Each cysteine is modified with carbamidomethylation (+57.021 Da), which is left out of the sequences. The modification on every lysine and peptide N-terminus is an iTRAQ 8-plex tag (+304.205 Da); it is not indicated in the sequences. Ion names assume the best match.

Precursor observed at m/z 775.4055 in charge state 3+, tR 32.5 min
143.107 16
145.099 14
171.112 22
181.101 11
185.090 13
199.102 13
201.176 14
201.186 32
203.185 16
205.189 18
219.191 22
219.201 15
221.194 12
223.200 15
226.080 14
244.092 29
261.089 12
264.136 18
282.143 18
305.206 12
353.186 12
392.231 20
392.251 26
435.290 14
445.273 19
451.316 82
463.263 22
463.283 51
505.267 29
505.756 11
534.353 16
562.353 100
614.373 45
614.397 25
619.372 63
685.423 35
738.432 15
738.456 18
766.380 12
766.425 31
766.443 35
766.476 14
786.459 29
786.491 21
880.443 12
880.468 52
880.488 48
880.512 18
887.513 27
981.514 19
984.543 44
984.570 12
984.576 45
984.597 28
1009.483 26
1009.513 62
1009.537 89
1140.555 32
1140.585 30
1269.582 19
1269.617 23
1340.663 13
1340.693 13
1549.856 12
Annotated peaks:
562.353	b3
1009.537	b7
451.316	y1
619.372	b4
463.283	b2
880.488	b6
614.373	y2
685.423	y3
766.443	b5
1140.555	b8
786.459	y4
244.092	int NE
887.513	y5
392.251	b1
1269.617	b9
171.112	int AV
445.273	b2-18
534.353	a3
435.290	a2
1340.663	b10
261.089	int EM
984.570	y6
Hits:
#1 SAVGFNEMEAPTTAYK (0.99)
Molecular formula: C89[13C]14H162N24[15N]2O32S | Theoretical neutral mass: 2323.1980 Da | Precursor mass error: -1.4 ppm | Explained intensity: 48% | Species: Felis catus

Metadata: Sample from Felis catus. Experimental condition: time: 7 days post-infection. Protease: trypsin. The mass spectrometer used for acquisition was TripleTOF 5600.